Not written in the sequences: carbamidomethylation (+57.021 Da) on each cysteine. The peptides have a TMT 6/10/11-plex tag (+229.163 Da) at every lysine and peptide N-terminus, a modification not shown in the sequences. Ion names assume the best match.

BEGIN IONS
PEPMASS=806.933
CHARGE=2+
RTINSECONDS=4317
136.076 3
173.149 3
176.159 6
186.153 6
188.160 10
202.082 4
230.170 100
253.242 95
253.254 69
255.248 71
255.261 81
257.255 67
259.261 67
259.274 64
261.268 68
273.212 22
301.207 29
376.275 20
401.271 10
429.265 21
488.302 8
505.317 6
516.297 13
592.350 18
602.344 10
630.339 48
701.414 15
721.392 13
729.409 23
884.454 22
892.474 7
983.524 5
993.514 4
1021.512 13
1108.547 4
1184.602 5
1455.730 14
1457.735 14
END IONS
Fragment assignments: 376.275 [y1 +K]; 505.317 [y2 +E]; 592.350 [y3 +S]; 721.392 [y4 +E]; 884.454 [y5 +Y]; 983.524 [y6 +V]; 1184.602 [y8 +SN]; 301.207 [b1 +A]; 429.265 [b2 +Q]; 516.297 [b3 +S]; 630.339 [b4 +N]; 729.409 [b5 +V]; 892.474 [b6 +Y]; 1021.512 [b7 +E]; 1108.547 [b8 +S]; 273.212 [a1]; 401.271 [a2]; 488.302 [a3]; 602.344 [a4]; 701.414 [a5]; 993.514 [a7]; 136.076 [imm(Y)]; 230.170 [tag ion]
Proposed peptide: AQSNVYESEK (prob. 99%)
Chemical formula: C64[13C]8H115N15[15N]2O24
Calculated mass: 1611.8510 Da
Backbone bonds with an ion: 9 of 9
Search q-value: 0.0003
Precursor neutral mass: 1611.851 Da
Order not fixed by the main ion series: none

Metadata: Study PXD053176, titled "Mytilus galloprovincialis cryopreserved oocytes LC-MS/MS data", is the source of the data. Source organism: Mytilus galloprovincialis. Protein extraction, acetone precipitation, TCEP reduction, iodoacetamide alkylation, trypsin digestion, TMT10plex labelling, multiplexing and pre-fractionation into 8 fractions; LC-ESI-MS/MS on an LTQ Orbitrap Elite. Sample details: material: oocytes; multiplexed conditions: seawater control, DMSO 1.5 M, ethylene glycol 1.5 M, each cryoprotectant with flash freezing or monitored slow freezing; fraction: 3. For digestion, trypsin was used. Instrument of acquisition: LTQ Orbitrap Elite.